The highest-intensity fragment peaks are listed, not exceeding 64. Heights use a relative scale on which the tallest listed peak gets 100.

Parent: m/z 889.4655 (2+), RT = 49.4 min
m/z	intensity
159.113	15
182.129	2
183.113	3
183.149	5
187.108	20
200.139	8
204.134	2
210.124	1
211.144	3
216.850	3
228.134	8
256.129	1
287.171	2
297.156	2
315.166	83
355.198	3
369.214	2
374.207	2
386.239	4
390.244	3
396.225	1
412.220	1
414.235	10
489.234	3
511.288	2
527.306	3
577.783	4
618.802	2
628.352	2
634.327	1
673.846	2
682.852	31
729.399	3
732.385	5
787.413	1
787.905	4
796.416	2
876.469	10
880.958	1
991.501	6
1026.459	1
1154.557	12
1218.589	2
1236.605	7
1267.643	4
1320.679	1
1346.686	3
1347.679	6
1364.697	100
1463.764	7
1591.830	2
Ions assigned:
m/z 159.113: a2+
m/z 183.149: PI-CO internal
m/z 187.108: b2+
m/z 200.139: VQ-CO internal
m/z 211.144: PI internal
m/z 228.134: VQ internal
m/z 287.171: a3+
m/z 297.156: b3-H2O+
m/z 315.166: b3+
m/z 374.207: PIY internal
m/z 386.239: a4+
m/z 390.244: y3+
m/z 396.225: b4-H2O+
m/z 414.235: b4+
m/z 489.234: PIYD internal
m/z 511.288: b5+
m/z 527.306: y4+
m/z 577.783: y9++
m/z 628.352: y5+
m/z 634.327: y10++
m/z 673.846: y11-H2O++
m/z 682.852: y11++
m/z 729.399: y6+
m/z 732.385: y12++
m/z 787.413: y13-H2O++
m/z 787.905: y13-NH3++
m/z 796.416: y13++
m/z 876.469: y7+
m/z 880.958: precursor-NH3++
m/z 991.501: y8+
m/z 1154.557: y9+
m/z 1267.643: y10+
m/z 1346.686: y11-H2O+
m/z 1347.679: y11-NH3+
m/z 1364.697: y11+
m/z 1463.764: y12+
m/z 1591.830: y13+
Possible identities:
#1 SVQVPIYDFTTHSRK 99%
Mods: none
Formula: C80H124N22O24
Calculated mass: 1776.9159 Da
Bonds covered: 11 of 14
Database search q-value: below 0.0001
Protein: Uridine-cytidine kinase-like 1 (Uckl1, Q91YL3)
Location: 177-191
Taxon: Mus musculus

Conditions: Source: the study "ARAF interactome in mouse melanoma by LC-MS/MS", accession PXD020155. Sample organism: Mus musculus. Sample conditions: strain: NRAS-mutated mouse melanoma cells; material: cultured melanoma cells; medium: HAM F-12 with 10% fetal bovine serum; extract: anti-ARAF immunoprecipitation, on-bead tryptic digest. Proteins were cut into peptides with trypsin. Run on Q Exactive HF-X, fragmented with HCD.